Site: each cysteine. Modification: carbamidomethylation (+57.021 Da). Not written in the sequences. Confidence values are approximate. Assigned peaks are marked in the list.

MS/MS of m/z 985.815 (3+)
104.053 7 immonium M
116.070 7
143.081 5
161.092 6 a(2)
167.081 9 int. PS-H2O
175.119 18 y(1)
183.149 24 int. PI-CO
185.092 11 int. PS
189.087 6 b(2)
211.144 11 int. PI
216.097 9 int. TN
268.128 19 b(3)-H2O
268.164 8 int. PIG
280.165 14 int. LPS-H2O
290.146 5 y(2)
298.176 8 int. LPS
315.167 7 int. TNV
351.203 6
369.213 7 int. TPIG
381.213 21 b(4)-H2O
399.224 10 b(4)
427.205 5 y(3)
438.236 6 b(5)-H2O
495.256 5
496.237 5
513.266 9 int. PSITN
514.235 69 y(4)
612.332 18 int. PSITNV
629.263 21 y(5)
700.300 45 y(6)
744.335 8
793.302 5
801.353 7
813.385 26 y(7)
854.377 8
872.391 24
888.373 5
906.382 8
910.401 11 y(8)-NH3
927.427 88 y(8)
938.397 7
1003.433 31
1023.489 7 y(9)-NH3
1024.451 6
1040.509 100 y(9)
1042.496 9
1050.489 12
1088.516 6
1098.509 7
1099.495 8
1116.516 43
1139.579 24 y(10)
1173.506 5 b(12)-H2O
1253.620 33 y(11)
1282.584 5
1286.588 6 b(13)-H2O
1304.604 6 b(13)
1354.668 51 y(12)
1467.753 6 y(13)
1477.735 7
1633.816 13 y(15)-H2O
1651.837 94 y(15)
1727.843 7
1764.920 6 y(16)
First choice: STPIGTSCQGAMLPSITNVINLADSHDR (prob. 0.99)
Modifications: only the fixed ones; Calculated monoisotopic mass: 2954.4226 Da; Cleavages seen: 17 of 27; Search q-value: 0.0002; Stretches of unproven order: S1-T2, P3-I4, G5-M12, P14-S15

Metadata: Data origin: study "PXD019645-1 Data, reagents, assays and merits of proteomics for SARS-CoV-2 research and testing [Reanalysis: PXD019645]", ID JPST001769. Digestion: trypsin. The mass spectrometer was Orbitrap Fusion Lumos.